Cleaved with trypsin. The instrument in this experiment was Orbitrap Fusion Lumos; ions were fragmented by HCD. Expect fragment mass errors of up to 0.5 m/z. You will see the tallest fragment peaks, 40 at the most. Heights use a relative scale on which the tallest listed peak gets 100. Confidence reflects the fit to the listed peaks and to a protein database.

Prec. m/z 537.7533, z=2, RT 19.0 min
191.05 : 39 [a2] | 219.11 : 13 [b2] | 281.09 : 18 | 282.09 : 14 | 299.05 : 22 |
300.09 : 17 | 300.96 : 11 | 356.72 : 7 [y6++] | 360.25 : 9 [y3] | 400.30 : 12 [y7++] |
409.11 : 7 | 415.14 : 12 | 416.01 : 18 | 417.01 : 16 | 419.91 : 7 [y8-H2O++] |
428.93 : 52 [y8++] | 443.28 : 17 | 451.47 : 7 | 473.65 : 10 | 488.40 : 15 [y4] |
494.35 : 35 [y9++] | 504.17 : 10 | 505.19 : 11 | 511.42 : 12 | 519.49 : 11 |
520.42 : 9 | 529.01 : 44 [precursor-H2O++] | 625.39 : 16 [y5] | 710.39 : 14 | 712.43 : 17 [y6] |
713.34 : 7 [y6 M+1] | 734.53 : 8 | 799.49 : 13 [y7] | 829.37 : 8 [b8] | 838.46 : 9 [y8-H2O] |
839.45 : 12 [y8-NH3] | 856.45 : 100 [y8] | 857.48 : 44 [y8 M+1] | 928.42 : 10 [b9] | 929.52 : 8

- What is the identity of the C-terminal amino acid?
  Lysine, K.

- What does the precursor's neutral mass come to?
  1073.492 Da. Working: subtract the proton mass 1.00728 from the m/z, then multiply by 2.

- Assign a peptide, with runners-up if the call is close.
  SMGSSHQNVK
Confidence in the match: secure, 99%
Alternatives: none